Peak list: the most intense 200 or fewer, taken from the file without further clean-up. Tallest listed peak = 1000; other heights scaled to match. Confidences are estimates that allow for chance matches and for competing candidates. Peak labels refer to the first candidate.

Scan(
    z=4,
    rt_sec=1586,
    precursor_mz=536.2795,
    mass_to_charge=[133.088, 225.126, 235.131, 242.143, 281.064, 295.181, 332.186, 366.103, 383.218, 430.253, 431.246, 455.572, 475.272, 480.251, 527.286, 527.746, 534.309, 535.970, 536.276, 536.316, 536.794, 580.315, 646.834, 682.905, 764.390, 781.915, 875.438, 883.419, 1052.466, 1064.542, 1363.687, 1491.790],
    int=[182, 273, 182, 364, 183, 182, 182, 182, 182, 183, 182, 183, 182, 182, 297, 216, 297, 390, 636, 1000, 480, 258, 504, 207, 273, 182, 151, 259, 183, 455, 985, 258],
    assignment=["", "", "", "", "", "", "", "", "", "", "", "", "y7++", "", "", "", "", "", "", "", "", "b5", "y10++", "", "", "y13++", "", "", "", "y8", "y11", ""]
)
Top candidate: NKHTVAQADLDRLEQFTR
Estimated probability: 90%
Modified residues: none; Elemental formula: C91H148N30O30; Error: -4.1 ppm; Explained intensity: 26%; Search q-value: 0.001

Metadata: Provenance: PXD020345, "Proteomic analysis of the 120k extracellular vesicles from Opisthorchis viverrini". The sample material stems from Opisthorchis viverrini. Recorded for this sample: material: 120k extracellular vesicles from adult worm excretory/secretory products; medium: RPMI 1640 with 1% glucose; extract: surface peptides (trypsin shaving). For digestion, trypsin was used. Instrument = TripleTOF 6600.